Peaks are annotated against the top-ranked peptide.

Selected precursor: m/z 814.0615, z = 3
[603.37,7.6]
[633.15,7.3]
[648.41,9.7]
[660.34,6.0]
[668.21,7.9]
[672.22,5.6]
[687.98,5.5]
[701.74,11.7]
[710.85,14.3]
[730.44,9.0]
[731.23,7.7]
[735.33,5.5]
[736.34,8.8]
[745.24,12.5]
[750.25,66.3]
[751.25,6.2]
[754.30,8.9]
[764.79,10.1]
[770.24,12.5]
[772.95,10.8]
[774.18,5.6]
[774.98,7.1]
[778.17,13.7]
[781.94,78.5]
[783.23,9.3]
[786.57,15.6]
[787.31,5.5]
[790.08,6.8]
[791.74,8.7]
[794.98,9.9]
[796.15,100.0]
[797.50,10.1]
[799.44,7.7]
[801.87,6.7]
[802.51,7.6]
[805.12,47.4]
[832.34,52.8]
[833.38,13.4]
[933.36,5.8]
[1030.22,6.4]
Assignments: 796.15: b13-H2O²⁺, 832.34: y6, 805.12: b13²⁺, 710.85: b11²⁺, 833.38: y6 M+1, 770.24: y13²⁺, 648.41: y4, 754.30: b12²⁺, 603.37: b9²⁺, 660.34: b10²⁺, 735.33: y5
Peptide: (tmt)-TEHMSSSSENTSTPSSNAK(tmt) - fairly confident
Precursor error: +1.5 ppm; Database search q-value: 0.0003; From protein: Adenomatous polyposis coli protein (APC, P25054); Protein positions: 1208-1226; Protein's organism: Homo sapiens; Precursor neutral mass: 2439.163 Da; Order taken from the database: T1-S6, S7-E9, S16-K19

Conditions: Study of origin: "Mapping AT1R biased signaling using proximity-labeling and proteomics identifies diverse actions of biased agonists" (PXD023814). Sample species: Homo sapiens. Sample conditions: material: cells (streptavidin-enriched proximity-labeled proteins); genotype: doxycycline-inducible AT1R-APEX overexpression; extract: biotin-streptavidin enrichment; method: TMT multiplexed labeling, Orbitrap. Proteins were digested with trypsin. Fragmented using CID. Low-resolution MS/MS; allow 0.5 m/z on fragment masses.